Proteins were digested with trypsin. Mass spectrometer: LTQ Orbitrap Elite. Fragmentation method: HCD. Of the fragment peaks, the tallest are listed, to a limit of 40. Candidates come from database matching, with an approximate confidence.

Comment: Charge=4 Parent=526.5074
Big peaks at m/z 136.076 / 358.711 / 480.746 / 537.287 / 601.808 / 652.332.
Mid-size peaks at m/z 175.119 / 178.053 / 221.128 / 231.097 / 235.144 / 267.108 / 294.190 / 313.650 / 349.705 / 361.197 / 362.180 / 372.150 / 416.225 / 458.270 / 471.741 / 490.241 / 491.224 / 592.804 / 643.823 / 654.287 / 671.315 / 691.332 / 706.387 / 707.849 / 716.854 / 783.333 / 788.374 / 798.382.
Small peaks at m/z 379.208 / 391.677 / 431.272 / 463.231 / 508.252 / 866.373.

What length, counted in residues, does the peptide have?
Residue count: 16.

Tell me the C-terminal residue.
R, arginine.

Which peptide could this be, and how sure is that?
#1 QLHEYETELEDERKQR - very high, 99%

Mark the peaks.
| m/z | ion |
|---|---|
| 136.08 | Imm-Y |
| 175.12 | y1 |
| 231.10 | int(ET) |
| 267.11 | int(HE) |
| 294.19 | y4^2 |
| 349.71 | y5-H2O^2 |
| 358.71 | y5^2 |
| 361.20 | b3-H2O |
| 362.18 | b3-NH3 |
| 379.21 | b3 |
| 391.68 | b6-H2O^2 |
| 416.23 | y6^2 |
| 431.27 | y3 |
| 471.74 | y7-H2O^2 |
| 480.75 | y7^2 |
| 490.24 | b4-H2O |
| 491.22 | b4-NH3 |
| 508.25 | b4 |
| 537.29 | y8^2 |
| 592.80 | y9-H2O^2 |
| 601.81 | y9^2 |
| 643.82 | y10-NH3^2 |
| 652.33 | y10^2 |
| 654.29 | b5-NH3 |
| 671.32 | b5 |
| 707.85 | y11-H2O^2 |
| 716.85 | y11^2 |
| 783.33 | b6-NH3 |
| 798.38 | y12^2 |

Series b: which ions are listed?
b3, b4 and b5.